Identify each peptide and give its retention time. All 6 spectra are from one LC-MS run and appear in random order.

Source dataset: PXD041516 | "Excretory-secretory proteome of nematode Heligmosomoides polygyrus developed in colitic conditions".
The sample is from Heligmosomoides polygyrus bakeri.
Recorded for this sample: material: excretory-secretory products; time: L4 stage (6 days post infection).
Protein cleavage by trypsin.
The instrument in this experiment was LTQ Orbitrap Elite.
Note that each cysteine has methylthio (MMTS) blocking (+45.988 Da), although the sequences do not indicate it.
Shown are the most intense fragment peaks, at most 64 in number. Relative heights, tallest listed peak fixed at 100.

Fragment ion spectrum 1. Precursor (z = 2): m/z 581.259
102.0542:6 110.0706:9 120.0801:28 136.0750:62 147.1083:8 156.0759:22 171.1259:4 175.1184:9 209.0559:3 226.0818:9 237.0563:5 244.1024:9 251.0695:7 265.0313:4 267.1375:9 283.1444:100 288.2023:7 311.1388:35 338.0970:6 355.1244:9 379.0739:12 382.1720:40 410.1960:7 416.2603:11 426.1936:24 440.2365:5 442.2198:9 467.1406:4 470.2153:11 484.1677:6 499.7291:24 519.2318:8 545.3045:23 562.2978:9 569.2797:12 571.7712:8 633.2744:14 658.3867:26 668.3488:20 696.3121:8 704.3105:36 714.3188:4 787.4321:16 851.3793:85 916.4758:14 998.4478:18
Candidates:
  YFFANHPEH (near certain, 99%)
Peak identities: 283.14 a2 | 851.38 y7 | 136.08 Imm-Y | 382.17 y3 | 704.31 y6 | 311.14 b2 | 120.08 Imm-F | 426.19 y7++ | 499.73 y8++ | 156.08 y1 | 998.45 y8 | 633.27 y5 | 470.22 internal FANH | 110.07 Imm-H | 519.23 y4 | 102.05 Imm-E
Recorded at 59.4 min

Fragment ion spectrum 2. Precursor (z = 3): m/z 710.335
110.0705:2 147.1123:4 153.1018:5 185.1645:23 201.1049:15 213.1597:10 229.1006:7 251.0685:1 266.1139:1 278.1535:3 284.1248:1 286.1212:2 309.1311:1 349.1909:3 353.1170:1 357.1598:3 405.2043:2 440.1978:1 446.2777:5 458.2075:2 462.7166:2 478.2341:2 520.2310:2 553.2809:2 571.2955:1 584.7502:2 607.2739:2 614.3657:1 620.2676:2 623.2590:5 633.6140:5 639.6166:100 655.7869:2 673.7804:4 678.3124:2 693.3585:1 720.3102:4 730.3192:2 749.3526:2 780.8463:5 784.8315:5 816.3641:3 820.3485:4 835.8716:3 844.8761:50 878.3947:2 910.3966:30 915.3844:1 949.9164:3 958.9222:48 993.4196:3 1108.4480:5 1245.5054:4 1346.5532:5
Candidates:
  LVPMGATITHDDEAAEEAMK (near certain, 99%)
Peak identities: 639.62 y18+++ | 844.88 y16++ | 958.92 y18++ | 910.40 y17++ | 185.16 a2 | 201.10 internal PM-CO | 213.16 b2 | 229.10 internal PM | 780.85 y14++ | 623.26 y11++ | 1108.45 y10 | 1346.55 y12 | 673.78 y12++ | 1245.51 y11 | 147.11 y1 | 816.36 y15++ | 349.19 y3 | 278.15 y2 | 949.92 y18-H2O++ | 993.42 y9 | 835.87 y16-H2O++ | 357.16 internal PMGA | 749.35 y7 | 286.12 internal PMG | 478.23 y4 | 678.31 y6 | 730.32 y13++ | 458.21 internal PMGAT | 878.39 y8 | 110.07 Imm-H | 607.27 y5 | 571.30 internal PMGATI
Recorded at 89.9 min

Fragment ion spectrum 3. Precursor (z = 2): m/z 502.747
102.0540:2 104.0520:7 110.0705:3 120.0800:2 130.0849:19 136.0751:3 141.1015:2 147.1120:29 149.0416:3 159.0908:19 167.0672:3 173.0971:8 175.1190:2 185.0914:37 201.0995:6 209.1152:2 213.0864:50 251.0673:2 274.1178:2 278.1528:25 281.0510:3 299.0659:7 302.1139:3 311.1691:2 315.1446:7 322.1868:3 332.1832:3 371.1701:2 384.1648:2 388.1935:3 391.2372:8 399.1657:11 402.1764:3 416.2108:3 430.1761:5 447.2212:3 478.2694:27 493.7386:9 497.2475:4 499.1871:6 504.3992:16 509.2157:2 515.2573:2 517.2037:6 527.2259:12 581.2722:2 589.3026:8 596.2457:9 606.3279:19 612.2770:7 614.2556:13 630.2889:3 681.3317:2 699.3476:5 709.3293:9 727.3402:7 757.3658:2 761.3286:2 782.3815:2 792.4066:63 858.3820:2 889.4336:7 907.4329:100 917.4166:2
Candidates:
  PDWQSLMK (near certain, 99%)
Peak identities: 907.43 y7 | 792.41 y6 | 213.09 b2 | 185.09 a2 | 147.11 y1 | 478.27 y4 | 278.15 y2 | 606.33 y5 | 130.08 y1-NH3 | 159.09 Imm-W | 614.26 b5 | 527.23 b4 | 399.17 b3 | 709.33 b6-H2O | 596.25 b5-H2O | 493.74 prec-H2O++ | 589.30 y5-NH3 | 391.24 y3 | 104.05 Imm-M | 315.14 internal WQ | 727.34 b6 | 517.20 internal DWQS | 699.35 a6 | 402.18 internal WQS | 302.11 internal DW | 388.19 y6-NH3++ | 371.17 a3 | 515.26 internal WQSL | 384.16 internal WQS-H2O | 274.12 internal DW-CO | 858.38 b7 | 509.22 b4-H2O
Recorded at 93.8 min

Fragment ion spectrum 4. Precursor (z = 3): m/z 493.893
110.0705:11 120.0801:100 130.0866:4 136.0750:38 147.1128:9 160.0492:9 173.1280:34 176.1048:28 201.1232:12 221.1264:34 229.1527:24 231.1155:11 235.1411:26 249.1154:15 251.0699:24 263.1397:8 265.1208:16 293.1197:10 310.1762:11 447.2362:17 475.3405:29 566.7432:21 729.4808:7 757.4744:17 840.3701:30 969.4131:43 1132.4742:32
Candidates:
  FTVYEDFMHYK (near certain, 99%)
Peak identities: 120.08 Imm-F | 969.41 y7 | 136.08 Imm-Y | 221.13 a2 | 173.13 internal TV-CO | 1132.47 y8 | 840.37 y6 | 566.74 y8++ | 447.24 y3 | 201.12 internal TV | 231.12 b2-H2O | 310.18 y2 | 110.07 Imm-H | 147.11 y1 | 263.14 internal VY | 130.09 y1-NH3
Recorded at 104.8 min

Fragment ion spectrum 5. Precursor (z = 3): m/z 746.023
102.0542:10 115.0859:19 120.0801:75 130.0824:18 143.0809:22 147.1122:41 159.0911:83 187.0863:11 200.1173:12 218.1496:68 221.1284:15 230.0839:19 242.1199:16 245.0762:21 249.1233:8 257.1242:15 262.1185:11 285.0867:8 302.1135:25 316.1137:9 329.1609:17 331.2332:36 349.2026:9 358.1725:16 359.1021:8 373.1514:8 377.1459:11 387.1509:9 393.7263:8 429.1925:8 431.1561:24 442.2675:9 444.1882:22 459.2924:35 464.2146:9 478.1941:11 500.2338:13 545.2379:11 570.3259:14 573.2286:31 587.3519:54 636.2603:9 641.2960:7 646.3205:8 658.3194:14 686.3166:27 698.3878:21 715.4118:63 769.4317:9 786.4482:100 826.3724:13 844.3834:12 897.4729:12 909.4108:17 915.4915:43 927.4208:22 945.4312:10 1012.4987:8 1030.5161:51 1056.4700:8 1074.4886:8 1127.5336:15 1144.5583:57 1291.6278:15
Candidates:
  AAWDQ[+0.9840]LGTTFNDEAQQQLAK (near certain, 99%)
Peak identities: 786.45 y7 | 159.09 Imm-W | 120.08 Imm-F | 218.15 y2 | 715.41 y6 | 1144.56 y10 | 587.35 y5 | 1030.52 y9 | 915.49 y8 | 147.11 y1 | 331.23 y3 | 459.29 y4 | 573.23 b5 | 686.32 b6 | 302.11 internal WD | 431.16 internal WDQ[+0.9840] | 143.08 b2 | 927.42 b9-H2O | 444.19 b4 | 698.39 y6-NH3 | 245.08 internal DQ[+0.9840] | 115.09 a2 | 329.16 b3 | 1127.53 y10-NH3 | 221.13 internal TF-CO | 1291.63 y11 | 257.12 internal QQ | 658.32 a6 | 570.33 y5-NH3 | 826.37 b8-H2O | 844.38 b8 | 897.47 y8-H2O | 545.24 a5 | 478.19 internal TFND | 377.15 internal FND | 262.12 internal FN | 102.05 Imm-E | 945.43 b9 | 464.21 internal TTFN | 442.27 y4-NH3 | 316.11 internal DEA | 1074.49 b10-H2O | 1012.50 y9-H2O | 373.15 internal AWD | 249.12 internal TF | 393.73 y7++ | 646.32 y11++
Recorded at 117.7 min

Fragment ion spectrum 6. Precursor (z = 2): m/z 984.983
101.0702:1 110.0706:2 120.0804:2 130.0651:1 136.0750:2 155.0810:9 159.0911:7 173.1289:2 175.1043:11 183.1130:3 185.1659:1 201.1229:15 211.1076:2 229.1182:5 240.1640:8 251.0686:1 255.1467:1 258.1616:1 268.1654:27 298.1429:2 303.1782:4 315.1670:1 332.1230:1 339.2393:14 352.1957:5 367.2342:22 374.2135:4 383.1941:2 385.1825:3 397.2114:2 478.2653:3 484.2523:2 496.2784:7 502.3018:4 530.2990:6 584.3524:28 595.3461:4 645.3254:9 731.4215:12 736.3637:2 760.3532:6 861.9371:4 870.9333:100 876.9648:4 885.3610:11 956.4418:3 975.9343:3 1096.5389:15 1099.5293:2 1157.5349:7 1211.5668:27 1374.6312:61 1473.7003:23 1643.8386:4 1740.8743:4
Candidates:
  EVPGLVYDDSYFPLAQR (very likely, 90%)
Peak identities: 870.93 y15++ | 1374.63 y11 | 584.35 y5 | 268.17 internal PGL | 1211.57 y10 | 1473.70 y12 | 367.23 internal VPGL | 1096.54 y9 | 201.12 a2 | 731.42 y6 | 155.08 internal PG | 645.33 internal PGLVYD | 496.28 b5 | 530.30 internal PGLVY | 229.12 b2 | 1740.87 y15 | 861.94 y15-H2O++ | 595.35 b6 | 303.18 y2 | 374.21 y3 | 478.27 b5-H2O | 383.19 b4 | 211.11 b2-H2O | 136.08 Imm-Y | 120.08 Imm-F | 101.07 Imm-Q
Recorded at 129.3 min